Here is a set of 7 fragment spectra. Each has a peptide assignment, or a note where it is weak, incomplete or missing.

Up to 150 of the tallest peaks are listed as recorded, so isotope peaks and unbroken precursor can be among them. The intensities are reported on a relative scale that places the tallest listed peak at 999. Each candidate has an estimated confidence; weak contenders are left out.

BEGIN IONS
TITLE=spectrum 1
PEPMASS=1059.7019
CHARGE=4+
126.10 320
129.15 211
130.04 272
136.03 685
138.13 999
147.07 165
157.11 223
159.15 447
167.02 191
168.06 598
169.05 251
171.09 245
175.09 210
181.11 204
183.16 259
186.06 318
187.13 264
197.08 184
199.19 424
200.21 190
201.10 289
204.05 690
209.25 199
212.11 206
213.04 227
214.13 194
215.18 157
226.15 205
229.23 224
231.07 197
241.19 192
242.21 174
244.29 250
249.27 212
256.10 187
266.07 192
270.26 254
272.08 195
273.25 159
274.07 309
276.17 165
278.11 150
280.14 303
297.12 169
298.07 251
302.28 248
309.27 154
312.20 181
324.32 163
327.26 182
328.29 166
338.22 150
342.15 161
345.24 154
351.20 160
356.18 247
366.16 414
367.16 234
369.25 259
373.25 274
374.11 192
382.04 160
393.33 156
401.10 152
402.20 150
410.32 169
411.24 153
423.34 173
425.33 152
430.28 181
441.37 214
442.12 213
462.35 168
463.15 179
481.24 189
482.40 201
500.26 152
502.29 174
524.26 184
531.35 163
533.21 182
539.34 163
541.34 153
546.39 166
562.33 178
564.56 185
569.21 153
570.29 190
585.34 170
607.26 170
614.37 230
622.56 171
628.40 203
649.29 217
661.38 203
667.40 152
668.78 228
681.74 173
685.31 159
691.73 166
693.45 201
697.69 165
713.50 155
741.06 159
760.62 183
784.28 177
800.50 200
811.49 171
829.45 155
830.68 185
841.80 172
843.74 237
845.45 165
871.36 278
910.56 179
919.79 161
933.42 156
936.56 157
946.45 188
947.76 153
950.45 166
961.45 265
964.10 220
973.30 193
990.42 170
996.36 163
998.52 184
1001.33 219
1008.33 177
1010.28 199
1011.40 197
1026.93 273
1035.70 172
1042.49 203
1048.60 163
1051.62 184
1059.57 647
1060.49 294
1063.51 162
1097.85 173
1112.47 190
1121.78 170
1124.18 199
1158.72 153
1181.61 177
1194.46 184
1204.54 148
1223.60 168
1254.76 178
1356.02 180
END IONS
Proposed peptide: no reliable match
Observed mass: 4234.778 Da

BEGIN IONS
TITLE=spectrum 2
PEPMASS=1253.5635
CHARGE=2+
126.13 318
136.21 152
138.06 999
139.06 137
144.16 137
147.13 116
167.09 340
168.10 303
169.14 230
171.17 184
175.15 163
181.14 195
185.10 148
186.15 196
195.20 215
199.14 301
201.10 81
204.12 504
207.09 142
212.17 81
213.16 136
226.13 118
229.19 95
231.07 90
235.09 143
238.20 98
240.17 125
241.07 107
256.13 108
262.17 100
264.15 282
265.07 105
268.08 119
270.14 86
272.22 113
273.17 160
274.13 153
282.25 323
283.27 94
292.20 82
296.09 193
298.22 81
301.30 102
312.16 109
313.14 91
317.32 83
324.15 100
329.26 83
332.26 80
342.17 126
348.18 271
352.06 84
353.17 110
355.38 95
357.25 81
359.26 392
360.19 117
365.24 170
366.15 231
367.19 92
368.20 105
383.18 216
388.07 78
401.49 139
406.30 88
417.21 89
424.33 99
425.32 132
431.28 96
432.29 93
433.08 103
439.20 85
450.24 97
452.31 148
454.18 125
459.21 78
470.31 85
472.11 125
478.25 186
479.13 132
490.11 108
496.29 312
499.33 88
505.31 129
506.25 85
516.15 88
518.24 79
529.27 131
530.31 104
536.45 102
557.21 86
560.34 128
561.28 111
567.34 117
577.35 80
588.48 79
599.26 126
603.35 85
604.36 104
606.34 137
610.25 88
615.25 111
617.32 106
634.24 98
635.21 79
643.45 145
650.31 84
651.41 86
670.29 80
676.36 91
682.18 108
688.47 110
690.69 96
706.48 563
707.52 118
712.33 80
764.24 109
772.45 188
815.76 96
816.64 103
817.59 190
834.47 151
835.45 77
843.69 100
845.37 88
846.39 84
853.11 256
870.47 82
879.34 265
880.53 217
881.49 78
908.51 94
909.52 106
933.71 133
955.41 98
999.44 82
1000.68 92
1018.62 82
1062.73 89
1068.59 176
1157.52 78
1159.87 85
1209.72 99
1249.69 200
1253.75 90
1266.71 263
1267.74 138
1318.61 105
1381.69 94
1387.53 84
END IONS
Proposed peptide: YAPTTT[Phospho]PSPEDGFEVQPLHPDK (40%); YAPTTTPS[Phospho]PEDGFEVQPLHPDK (40%); YAPTT[Phospho]TPSPEDGFEVQPLHPDK (15%)
From protein: Sodium- and chloride-dependent glycine transporter 1 (Slc6a9, P28571)
Species: Mus musculus
Observed mass: 2505.112 Da
Peaks accounted for (best match):
- 147.13: y1+
- 207.09: a2+
- 235.09: b2+
- 262.17: y2+
- 332.26: b3+
- 359.26: y3+
- 360.19: y3+ iso1
- 433.08: b4+
- 496.29: y4+
- 617.32: b6-H3PO4+
- 706.48: y6+
- 707.52: y6+ iso1
- 834.47: y7+
- 835.45: y7+ iso1
- 933.71: y8+
- 1062.73: y9+
- 1209.72: y10+
- 1266.71: y11+
- 1267.74: y11+ iso1
- 1381.69: y12+

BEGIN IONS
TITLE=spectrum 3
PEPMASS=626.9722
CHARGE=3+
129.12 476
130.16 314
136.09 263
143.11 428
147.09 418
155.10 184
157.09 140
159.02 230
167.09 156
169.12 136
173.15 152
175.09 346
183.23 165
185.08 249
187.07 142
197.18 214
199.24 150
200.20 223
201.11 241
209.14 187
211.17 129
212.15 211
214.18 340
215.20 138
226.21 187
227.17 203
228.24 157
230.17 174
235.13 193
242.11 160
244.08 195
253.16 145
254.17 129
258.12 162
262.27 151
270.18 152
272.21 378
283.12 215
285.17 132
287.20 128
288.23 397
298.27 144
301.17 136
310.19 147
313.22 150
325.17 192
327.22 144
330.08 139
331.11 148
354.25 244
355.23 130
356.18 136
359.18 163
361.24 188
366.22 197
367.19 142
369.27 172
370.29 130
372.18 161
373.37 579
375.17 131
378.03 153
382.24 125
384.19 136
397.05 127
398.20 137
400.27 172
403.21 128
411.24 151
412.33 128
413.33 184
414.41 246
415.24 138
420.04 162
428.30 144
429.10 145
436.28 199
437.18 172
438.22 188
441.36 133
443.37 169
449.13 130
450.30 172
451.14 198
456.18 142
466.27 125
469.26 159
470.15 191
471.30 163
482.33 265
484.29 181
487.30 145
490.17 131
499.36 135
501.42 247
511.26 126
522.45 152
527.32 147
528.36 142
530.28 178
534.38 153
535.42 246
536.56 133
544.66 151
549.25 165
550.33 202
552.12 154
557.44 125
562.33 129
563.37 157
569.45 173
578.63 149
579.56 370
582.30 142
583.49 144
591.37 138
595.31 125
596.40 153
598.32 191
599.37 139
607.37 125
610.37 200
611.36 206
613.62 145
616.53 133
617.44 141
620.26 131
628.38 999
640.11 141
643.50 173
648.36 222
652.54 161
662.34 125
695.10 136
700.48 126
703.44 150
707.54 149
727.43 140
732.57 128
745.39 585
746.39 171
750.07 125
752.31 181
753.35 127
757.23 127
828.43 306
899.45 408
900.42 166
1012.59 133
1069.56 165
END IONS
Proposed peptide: unknown
Observed mass: 1877.895 Da

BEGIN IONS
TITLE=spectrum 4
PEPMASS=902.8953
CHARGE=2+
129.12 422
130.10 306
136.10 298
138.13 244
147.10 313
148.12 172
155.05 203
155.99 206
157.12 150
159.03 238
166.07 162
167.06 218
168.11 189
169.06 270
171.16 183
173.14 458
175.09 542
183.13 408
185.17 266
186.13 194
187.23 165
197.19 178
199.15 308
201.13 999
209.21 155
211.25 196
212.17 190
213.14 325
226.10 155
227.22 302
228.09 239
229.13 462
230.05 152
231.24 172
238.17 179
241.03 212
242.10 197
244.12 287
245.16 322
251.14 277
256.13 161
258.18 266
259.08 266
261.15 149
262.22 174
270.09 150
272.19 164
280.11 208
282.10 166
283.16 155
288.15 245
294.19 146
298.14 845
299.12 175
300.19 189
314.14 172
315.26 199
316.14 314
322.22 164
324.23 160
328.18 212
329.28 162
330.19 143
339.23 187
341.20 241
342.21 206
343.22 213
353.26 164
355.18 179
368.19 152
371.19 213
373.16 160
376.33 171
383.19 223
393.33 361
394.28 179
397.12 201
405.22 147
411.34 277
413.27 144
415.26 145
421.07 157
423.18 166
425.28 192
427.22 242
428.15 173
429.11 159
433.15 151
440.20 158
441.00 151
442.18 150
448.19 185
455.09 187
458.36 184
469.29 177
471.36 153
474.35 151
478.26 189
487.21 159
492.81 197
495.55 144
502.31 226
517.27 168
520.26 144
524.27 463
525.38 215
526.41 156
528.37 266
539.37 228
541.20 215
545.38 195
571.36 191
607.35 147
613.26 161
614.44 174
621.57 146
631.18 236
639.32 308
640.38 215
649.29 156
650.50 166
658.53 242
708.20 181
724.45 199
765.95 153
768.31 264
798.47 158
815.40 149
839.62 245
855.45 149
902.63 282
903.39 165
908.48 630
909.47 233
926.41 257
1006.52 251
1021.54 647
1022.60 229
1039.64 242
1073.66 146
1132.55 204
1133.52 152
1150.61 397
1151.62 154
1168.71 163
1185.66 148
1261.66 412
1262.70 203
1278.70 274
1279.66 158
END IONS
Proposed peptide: DLSLQEIS[Phospho]AEDMAFR (95%)
Modified residues: phosphorylation on S8
Calculated monoisotopic mass: 1803.7750 Da
Precursor error: +0.6 ppm
Explained intensity: 23%
From protein: Ermin (Ermn, Q5EBJ4)
Species: Mus musculus
Observed mass: 1803.776 Da
Peaks accounted for:
- 175.09: y1+
- 201.13: a2+
- 229.13: b2+
- 288.15: a3+
- 298.14: b3-H2O+
- 316.14: b3+
- 322.22: y2+
- 393.33: y3+
- 524.27: y4+
- 525.38: y4+ iso1
- 539.37: b5-H2O+
- 639.32: y5+
- 768.31: y6+
- 908.48: y8-H3PO4+
- 909.47: y8-H3PO4+ iso1
- 1021.54: y9-H3PO4+
- 1022.60: y9-H3PO4+ iso1
- 1150.61: y10-H3PO4+
- 1151.62: y10-H3PO4+ iso1

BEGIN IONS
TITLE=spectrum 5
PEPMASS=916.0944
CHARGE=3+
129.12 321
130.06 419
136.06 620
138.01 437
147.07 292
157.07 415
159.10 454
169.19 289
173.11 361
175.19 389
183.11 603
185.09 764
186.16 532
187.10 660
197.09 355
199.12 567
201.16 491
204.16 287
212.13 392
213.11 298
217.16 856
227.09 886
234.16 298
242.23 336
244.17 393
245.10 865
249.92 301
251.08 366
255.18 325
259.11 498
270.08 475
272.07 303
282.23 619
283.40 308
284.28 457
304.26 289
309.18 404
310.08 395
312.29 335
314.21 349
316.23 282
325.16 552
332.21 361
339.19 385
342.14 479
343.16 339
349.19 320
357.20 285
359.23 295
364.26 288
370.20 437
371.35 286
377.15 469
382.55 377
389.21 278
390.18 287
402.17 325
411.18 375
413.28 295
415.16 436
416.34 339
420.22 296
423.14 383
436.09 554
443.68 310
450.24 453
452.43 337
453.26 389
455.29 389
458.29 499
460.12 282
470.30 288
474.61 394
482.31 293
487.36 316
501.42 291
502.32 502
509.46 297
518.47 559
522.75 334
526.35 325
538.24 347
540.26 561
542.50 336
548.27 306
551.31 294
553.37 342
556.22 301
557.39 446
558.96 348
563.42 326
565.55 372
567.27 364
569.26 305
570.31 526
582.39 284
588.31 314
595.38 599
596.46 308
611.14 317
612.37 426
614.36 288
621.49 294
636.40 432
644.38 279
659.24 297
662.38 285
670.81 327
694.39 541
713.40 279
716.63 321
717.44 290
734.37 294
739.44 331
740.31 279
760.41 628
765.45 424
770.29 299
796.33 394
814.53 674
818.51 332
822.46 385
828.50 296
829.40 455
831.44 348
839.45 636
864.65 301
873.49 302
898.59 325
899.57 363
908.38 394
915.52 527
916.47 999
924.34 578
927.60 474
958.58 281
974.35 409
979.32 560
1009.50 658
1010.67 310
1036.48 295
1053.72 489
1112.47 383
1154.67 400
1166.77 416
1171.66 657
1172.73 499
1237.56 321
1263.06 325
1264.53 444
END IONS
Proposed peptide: no confident match
Observed mass: 2745.261 Da

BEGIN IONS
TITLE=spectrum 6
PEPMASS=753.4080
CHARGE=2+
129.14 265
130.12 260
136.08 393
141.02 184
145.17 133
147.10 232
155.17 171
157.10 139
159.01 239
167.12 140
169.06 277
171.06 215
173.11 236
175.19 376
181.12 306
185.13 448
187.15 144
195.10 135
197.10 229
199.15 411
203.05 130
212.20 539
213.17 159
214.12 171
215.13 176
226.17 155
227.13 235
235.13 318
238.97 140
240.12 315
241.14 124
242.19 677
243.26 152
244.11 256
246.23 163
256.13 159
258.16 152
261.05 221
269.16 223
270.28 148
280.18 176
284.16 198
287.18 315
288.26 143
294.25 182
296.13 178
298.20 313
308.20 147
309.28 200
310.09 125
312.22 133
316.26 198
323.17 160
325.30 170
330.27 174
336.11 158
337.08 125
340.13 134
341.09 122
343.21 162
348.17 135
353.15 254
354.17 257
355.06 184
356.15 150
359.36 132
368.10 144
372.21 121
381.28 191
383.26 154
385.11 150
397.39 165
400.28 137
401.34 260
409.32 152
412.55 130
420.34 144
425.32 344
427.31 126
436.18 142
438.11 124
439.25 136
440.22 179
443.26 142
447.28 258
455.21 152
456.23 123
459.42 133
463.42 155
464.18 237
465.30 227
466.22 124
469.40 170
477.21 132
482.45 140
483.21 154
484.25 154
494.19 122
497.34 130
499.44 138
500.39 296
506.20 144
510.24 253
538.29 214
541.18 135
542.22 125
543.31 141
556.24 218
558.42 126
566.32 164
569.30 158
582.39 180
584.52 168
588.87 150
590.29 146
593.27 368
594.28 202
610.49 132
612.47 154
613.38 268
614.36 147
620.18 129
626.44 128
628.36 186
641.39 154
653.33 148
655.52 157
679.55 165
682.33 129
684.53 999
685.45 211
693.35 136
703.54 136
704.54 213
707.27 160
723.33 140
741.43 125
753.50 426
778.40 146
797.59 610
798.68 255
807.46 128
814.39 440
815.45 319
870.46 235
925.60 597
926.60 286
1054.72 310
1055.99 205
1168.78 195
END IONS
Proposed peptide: GS[Phospho]LNEQIALVLIR (99%)
Modified residues: phosphorylation on S2
Calculated monoisotopic mass: 1504.8014 Da
Precursor error: +0.0 ppm
Explained intensity: 20%
From protein: Acyl-CoA-binding domain-containing protein 5 (Acbd5, Q5XG73)
Species: Mus musculus
Observed mass: 1504.801 Da
Peaks accounted for:
- 157.10: y1-H2O+
- 175.19: y1+
- 197.10: a2+
- 240.12: b3-H3PO4+
- 288.26: y2+
- 354.17: b4-H3PO4+
- 383.26: y3-H2O+
- 401.34: y3+
- 483.21: b5-H3PO4+
- 500.39: y4+
- 613.38: y5+
- 684.53: y6+
- 685.45: y6+ iso1
- 797.59: y7+
- 798.68: y7+ iso1
- 925.60: y8+
- 926.60: y8+ iso1
- 1054.72: y9+
- 1168.78: y10+

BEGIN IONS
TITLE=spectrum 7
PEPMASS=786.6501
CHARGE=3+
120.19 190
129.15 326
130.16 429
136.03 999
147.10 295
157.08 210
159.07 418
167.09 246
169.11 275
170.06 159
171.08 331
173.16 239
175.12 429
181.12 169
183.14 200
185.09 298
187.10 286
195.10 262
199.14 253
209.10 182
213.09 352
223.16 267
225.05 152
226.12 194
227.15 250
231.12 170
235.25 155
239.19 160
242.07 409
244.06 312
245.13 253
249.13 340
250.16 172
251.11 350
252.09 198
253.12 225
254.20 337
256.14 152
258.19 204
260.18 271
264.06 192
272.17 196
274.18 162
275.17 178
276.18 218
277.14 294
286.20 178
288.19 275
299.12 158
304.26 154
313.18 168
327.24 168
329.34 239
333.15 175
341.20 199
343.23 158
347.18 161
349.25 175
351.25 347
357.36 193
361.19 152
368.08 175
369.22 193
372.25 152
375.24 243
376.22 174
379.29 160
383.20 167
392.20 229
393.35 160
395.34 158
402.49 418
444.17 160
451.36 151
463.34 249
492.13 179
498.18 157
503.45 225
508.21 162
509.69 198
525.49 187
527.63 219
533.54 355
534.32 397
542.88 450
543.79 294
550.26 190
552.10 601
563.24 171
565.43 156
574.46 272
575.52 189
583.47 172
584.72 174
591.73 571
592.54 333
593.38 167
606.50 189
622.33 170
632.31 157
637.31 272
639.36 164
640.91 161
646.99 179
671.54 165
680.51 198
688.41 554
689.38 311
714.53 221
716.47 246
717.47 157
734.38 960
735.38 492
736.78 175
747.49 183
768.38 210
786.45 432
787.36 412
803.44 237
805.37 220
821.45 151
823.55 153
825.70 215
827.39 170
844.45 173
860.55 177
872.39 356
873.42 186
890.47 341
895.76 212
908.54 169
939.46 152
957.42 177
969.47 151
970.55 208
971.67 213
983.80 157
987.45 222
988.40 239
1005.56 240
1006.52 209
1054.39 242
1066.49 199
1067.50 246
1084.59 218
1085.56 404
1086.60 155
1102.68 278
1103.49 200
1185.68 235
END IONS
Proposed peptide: no peptide assigned
Observed mass: 2356.928 Da

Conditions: The sample is from Mus musculus. Run on Orbitrap Fusion Lumos. MS2 resolution: low (0.5 m/z tolerance).